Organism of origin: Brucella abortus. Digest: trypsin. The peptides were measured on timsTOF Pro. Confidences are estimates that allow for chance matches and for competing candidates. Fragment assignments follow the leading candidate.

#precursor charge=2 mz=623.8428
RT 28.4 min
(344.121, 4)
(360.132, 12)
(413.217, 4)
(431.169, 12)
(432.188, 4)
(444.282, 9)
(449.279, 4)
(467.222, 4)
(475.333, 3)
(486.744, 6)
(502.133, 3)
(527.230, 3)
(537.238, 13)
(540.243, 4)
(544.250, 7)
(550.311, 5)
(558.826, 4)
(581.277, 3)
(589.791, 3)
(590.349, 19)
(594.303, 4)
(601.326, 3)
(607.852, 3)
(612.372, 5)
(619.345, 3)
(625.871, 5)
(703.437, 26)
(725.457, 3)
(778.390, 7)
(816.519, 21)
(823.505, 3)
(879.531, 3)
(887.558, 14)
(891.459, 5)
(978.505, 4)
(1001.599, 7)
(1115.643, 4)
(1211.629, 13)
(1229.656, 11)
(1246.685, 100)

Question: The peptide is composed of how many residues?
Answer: Number of residues: 11.

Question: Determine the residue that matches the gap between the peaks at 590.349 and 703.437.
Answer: The observed gap, 113.088, agrees with the residue mass of leucine or isoleucine (L/I), 113.084.

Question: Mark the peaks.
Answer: b3+ = 360.132 | internal-NNAL = 413.217 | b4+ = 431.169 | y8++ = 444.282 | b5-NH3+ = 527.230 | b5+ = 544.250 | y5+ = 590.349 | y6+ = 703.437 | y7+ = 816.519 | y8+ = 887.558 | y9+ = 1001.599 | y10+ = 1115.643 | p+ = 1246.685

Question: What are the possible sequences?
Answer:
1) MNNALLDSIKK	0.99